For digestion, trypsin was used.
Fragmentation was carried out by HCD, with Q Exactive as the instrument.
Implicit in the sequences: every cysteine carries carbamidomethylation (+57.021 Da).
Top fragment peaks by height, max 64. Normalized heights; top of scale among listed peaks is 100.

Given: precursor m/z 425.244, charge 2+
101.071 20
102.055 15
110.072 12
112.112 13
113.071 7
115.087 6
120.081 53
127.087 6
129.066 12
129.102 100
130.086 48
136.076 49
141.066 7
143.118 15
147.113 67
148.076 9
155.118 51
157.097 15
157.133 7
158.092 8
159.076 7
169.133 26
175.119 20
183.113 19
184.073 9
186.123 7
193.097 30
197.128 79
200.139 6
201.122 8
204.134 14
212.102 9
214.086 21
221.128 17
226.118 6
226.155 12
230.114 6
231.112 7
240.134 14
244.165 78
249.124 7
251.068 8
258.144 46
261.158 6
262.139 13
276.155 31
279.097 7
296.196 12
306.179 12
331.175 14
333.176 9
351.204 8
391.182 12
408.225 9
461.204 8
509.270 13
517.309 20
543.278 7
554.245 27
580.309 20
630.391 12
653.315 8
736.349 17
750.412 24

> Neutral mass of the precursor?
848.473 Da, obtained as 2 × (m/z − 1.00728).

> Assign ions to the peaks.
* 147.113 = y1
* 204.134 = y2
* 351.204 = y3
* 408.225 = y4
* 509.270 = y5
* 580.309 = y6
* 750.412 = y8
* 157.097 = b2
* 130.086 = y1-NH3
* 186.123 = y2-H2O
* 129.102 = a2
* 212.102 = ATG-H2O internal
* 230.114 = ATG internal
* 120.081 = imm. F

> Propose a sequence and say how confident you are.
VGLATGFGK
Chance of being right: 99%
Other possibilities: none

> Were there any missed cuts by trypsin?
Missed sites: 0.

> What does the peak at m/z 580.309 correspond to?
m/z 580.309 corresponds to y6, i.e. the last 6 residues (ATGFGK), charge 1+.

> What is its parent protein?
PhoD-like phosphatase domain-containing protein (D9Q98_006135, A0A9D4TWZ4), residues 595 to 603.

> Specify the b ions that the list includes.
b2.